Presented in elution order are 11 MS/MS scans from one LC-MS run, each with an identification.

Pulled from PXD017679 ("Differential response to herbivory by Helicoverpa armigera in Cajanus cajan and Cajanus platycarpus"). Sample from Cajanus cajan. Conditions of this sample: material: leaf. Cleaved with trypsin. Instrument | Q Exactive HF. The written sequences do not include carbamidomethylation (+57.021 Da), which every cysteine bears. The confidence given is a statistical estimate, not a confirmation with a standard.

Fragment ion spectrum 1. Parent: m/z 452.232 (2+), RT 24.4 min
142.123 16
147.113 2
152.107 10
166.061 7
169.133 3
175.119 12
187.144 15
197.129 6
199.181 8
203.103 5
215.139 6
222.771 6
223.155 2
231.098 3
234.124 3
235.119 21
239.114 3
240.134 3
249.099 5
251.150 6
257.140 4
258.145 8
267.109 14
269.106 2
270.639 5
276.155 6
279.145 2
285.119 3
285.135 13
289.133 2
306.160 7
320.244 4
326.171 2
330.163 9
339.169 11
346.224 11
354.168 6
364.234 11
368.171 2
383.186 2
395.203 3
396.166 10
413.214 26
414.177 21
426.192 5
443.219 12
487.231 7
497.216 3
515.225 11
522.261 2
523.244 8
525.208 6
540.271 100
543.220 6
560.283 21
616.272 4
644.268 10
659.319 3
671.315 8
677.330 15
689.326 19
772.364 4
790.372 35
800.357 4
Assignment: LTEFHEK (99%)
Peak identities: y1 147.113; y2 276.155; y3 413.214; y4 560.283; y5 689.326; y6 790.372; b2 215.139; y2-H2O 258.145; y3-H2O 395.203; y5-H2O 671.315; y6-H2O 772.364; b2-H2O 197.129; b3-H2O 326.171; a2 187.144; int EFH-H2O 396.166; int EFH 414.177; int TEFH 515.225; int EFHE 543.220
Another precursor seems to contribute: LLHPHMR (2+), giving y1 175.119; y2 306.160; b3 364.234; y3 443.219; y4 540.271; y5 677.330

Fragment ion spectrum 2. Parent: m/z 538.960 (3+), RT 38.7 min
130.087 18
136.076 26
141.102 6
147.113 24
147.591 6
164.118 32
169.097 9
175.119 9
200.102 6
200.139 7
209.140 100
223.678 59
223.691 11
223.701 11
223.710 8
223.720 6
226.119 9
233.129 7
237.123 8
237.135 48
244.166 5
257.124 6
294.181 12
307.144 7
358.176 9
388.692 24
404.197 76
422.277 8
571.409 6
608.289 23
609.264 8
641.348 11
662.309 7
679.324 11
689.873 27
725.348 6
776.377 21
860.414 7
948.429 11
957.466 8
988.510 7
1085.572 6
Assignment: HVPPYKENIDKFK (90%)
Peak identities: y1 147.113; y2 294.181; y3 422.277; y10²⁺ 641.348; y11²⁺ 689.873; b2 237.135; y1-NH3 130.087; a2 209.140; int PPY 358.176; imm. Y 136.076

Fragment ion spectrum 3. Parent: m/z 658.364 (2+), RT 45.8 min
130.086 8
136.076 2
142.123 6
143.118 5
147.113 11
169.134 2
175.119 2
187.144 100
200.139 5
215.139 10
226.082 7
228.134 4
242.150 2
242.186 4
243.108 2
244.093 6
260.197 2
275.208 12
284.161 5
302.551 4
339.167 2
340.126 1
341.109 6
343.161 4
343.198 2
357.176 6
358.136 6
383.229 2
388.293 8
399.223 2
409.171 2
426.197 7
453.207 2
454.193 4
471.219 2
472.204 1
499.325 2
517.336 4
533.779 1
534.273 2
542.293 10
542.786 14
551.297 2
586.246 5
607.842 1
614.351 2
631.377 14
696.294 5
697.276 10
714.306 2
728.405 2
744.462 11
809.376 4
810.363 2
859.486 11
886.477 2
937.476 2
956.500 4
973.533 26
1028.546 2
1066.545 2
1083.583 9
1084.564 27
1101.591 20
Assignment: TIQNDINELKK (99%)
Peak identities: y1 147.113; y2 275.208; y3 388.293; y4 517.336; y5 631.377; y6 744.462; y7 859.486; y8 973.533; y9 1101.591; y9²⁺ 551.297; y10²⁺ 607.842; b2 215.139; b3 343.198; y1-NH3 130.086; y4-H2O 499.325; y5-NH3 614.351; y8-NH3 956.500; y9-H2O 1083.583; y9-NH3 1084.564; y9-H2O²⁺ 542.293; y9-NH3²⁺ 542.786; a2 187.144; int IN-CO 200.139; int NE-H2O 226.082; int IN 228.134; int IQ 242.150; int LK 242.186; int QN 243.108; int NE 244.093; int INE-H2O 339.167; int NDI 343.161; int INE 357.176; int QND 358.136; int IQND 471.219; int DINE 472.204

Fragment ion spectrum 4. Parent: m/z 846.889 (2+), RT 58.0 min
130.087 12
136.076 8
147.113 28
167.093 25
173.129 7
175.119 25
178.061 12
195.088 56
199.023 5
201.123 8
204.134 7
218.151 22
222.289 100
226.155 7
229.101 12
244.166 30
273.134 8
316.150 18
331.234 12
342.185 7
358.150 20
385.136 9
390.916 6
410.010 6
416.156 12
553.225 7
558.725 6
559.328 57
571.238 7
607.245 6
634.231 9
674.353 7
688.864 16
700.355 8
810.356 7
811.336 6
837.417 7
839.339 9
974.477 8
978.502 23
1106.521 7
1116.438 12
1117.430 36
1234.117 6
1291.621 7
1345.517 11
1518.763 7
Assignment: QGDTVSMHYDPMIAK (99%)
Peak identities: y1 147.113; y2 218.151; y3 331.234; y5 559.328; y6 674.353; y7 837.417; y8 974.477; y11 1291.621; y1-NH3 130.087; y2-NH3 201.123; b4-NH3 385.136; b6-NH3 571.238; b8-NH3 839.339; b10-H2O 1116.438; b10-NH3 1117.430; b10-H2O²⁺ 558.725; b12-NH3 1345.517; int DTV 316.150; int PMI 342.185; int HYD 416.156; imm. Y 136.076

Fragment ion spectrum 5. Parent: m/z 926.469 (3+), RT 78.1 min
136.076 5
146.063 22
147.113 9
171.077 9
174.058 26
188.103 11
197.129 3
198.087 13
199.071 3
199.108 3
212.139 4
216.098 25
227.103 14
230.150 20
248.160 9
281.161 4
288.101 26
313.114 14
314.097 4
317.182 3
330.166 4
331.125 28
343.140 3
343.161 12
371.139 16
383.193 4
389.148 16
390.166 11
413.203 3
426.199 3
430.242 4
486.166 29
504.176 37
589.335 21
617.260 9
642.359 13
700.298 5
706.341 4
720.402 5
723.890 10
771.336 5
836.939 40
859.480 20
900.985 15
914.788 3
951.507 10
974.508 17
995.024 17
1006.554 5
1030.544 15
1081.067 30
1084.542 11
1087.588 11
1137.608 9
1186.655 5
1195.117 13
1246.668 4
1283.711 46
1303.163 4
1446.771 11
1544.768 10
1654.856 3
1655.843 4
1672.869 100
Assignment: [Acetyl]-MNTDITASTKPEYPVIDRNPPFTK (99%)
Peak identities: y1 147.113; y2 248.160; y5 589.335; y7 859.480; y7²⁺ 430.242; y8 974.508; y9 1087.588; y10 1186.655; y11 1283.711; y11²⁺ 642.359; y12 1446.771; y12²⁺ 723.890; y14 1672.869; y14²⁺ 836.939; y15²⁺ 900.985; y16²⁺ 951.507; y17²⁺ 995.024; y18²⁺ 1030.544; y19²⁺ 1081.067; y20²⁺ 1137.608; y21²⁺ 1195.117; b1 174.058; b2 288.101; b3 389.148; b4 504.176; b5 617.260; y2-H2O 230.150; y14-H2O 1654.856; y14-NH3 1655.843; b3-H2O 371.139; b4-H2O 486.166; b6-H2O 700.298; b7-H2O 771.336; a1 146.063; int NT-CO 188.103; int PV 197.129; int NT-H2O 198.087; int PE-CO 199.108; int NT 216.098; int PE 227.103; int NTD-H2O 313.114; int STK 317.182; int TDI 330.166; int NTD 331.125; int PEY 390.166; imm. Y 136.076

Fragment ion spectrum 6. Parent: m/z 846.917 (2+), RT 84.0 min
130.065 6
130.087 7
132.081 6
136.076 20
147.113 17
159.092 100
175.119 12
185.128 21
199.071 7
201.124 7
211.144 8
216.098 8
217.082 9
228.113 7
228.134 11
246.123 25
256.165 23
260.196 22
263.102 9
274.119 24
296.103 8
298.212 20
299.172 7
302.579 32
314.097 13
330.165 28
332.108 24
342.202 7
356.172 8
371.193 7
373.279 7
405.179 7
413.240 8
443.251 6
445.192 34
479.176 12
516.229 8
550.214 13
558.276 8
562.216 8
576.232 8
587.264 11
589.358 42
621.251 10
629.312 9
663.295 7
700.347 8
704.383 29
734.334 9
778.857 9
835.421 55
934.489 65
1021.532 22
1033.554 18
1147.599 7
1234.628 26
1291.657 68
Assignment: GASWGSNVVMDSEILK (99%)
Peak identities: y1 147.113; y2 260.196; y3 373.279; y5 589.358; y6 704.383; y7 835.421; y8 934.489; y9 1033.554; y10 1147.599; y11 1234.628; y12 1291.657; b3 216.098; y1-NH3 130.087; int SE-H2O 199.071; int SE 217.082; int SW-CO 246.123; int SW 274.119; int DSE-H2O 314.097; int SEI 330.165; int DSE 332.108; int SEIL 443.251; int DSEI 445.192; imm. W 159.092

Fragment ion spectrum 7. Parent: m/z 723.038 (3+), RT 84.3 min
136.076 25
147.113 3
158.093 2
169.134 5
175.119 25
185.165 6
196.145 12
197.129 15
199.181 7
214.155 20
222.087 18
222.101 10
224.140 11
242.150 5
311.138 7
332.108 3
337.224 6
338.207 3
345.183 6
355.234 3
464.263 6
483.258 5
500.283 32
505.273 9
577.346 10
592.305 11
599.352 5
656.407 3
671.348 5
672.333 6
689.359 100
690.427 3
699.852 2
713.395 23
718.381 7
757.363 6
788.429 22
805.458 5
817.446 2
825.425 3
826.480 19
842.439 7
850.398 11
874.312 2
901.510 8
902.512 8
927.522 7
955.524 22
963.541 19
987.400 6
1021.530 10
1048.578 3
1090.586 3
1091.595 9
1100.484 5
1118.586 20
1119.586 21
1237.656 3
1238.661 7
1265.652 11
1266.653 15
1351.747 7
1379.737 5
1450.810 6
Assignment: QIIIADDCFQHINVPLDR (99%)
Peak identities: y1 175.119; y4 500.283; y5 599.352; y6 713.395; y7 826.480; y8 963.541; y9 1091.595; y10 1238.661; y11²⁺ 699.852; y12²⁺ 757.363; y14²⁺ 850.398; b2 242.150; b3 355.234; y1-NH3 158.093; y4-NH3 483.258; b2-H2O 224.140; b3-H2O 337.224; b3-NH3 338.207; a2 214.155; int HINV 464.263

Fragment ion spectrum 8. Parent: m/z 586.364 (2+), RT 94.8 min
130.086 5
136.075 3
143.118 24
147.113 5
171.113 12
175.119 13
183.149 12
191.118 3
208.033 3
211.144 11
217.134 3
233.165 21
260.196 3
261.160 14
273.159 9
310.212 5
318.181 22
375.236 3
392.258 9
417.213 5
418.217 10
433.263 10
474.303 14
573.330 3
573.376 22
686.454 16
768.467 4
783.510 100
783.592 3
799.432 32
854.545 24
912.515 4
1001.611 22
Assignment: GIFAPLVVVTR (99%)
Peak identities: y1 175.119; y3 375.236; y4 474.303; y5 573.376; y6 686.454; y7 783.510; y7²⁺ 392.258; y8 854.545; y9 1001.611; b2 171.113; b3 318.181; a2 143.118; int PL-CO 183.149; int PL 211.144; int IF-CO 233.165; int IF 261.160; int PLV 310.212

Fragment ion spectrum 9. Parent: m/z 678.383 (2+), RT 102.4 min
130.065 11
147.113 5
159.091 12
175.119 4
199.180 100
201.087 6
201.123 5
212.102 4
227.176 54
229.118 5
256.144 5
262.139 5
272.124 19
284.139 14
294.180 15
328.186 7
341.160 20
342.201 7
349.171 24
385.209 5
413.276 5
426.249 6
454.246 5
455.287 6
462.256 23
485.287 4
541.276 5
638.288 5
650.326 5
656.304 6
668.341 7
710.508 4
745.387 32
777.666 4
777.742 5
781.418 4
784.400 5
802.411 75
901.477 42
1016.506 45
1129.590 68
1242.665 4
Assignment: LLLDVGPWLSDK (99%)
Peak identities: y1 147.113; y2 262.139; y3 349.171; y4 462.256; y6 745.387; y7 802.411; y8 901.477; y9 1016.506; y10 1129.590; y11 1242.665; b2 227.176; b4 455.287; y7-H2O 784.400; a2 199.180; int LS 201.123; int LD 229.118; int PW-CO 256.144; int DVG 272.124; int PW 284.139; int LDV 328.186; int GPW 341.160; int LLD 342.201; int LDVG 385.209; int GPWL 454.246; imm. W 159.091

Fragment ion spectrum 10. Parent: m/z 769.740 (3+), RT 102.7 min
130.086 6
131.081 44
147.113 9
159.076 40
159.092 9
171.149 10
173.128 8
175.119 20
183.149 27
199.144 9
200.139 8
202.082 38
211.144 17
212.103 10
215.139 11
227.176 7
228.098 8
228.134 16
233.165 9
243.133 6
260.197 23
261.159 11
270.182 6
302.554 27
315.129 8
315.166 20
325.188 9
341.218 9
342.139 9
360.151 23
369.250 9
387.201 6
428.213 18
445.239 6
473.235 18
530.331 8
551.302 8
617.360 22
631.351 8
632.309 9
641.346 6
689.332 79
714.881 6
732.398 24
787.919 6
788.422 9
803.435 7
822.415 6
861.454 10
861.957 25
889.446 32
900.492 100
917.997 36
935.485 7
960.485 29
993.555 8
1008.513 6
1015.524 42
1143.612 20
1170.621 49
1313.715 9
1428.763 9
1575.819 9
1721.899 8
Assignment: SASNIIFFNGLKDPWSGGGVLK (99%)
Peak identities: y1 147.113; y2 260.197; y6 530.331; y7 617.360; y8 803.435; y9 900.492; y10 1015.524; y11 1143.612; y13 1313.715; y15²⁺ 787.919; y16 1721.899; y16²⁺ 861.454; y17²⁺ 917.997; b2 159.076; b4 360.151; b5 473.235; b16²⁺ 889.446; y1-NH3 130.086; b3-H2O 228.098; b4-H2O 342.139; a2 131.081; a5 445.239; int NI-CO 200.139; int SN 202.082; int II 227.176; int NI 228.134; int IF-CO 233.165; int IF 261.159; int GVL 270.182; int SNI 315.166; int NII 341.218; imm. W 159.092; y15²⁺ 13C 788.422

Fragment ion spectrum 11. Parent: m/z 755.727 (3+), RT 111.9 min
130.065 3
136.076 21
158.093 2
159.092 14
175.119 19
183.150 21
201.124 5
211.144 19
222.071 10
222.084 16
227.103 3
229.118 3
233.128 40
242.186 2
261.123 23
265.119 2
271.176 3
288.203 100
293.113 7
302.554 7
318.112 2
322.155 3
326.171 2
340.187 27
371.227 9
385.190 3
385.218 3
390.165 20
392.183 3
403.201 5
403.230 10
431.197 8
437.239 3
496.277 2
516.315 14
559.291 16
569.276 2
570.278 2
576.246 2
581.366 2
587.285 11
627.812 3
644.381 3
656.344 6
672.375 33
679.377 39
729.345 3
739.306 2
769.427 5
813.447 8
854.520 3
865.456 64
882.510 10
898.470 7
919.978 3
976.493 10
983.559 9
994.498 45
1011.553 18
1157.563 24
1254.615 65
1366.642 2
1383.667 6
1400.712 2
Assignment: IKEMGLPLEPYEWYLDLR (99%)
Peak identities: y1 175.119; y2 288.203; y3 403.230; y4 516.315; y5 679.377; y6 865.456; y7 994.498; y8 1157.563; y9 1254.615; y9²⁺ 627.812; y10 1383.667; b2 242.186; b3 371.227; b5 559.291; b6 672.375; b7 769.427; b7²⁺ 385.218; b8 882.510; b9 1011.553; b12 1400.712; y1-NH3 158.093; y2-NH3 271.176; y7-H2O 976.493; y8-H2O²⁺ 570.278; y10-NH3 1366.642; a6 644.381; a8 854.520; a9 983.559; int LP-CO 183.150; int LD-CO 201.124; int LP 211.144; int EP 227.103; int LD 229.118; int PY-CO 233.128; int PY 261.123; int YE-CO 265.119; int YE 293.113; int EMG 318.112; int PLE 340.187; int EPY 390.165; int YLD 392.183; int EMGL 431.197; int PLEP 437.239; int PYEW 576.246; int PLEPYE 729.345; int PYEWY 739.306; imm. Y 136.076; imm. W 159.092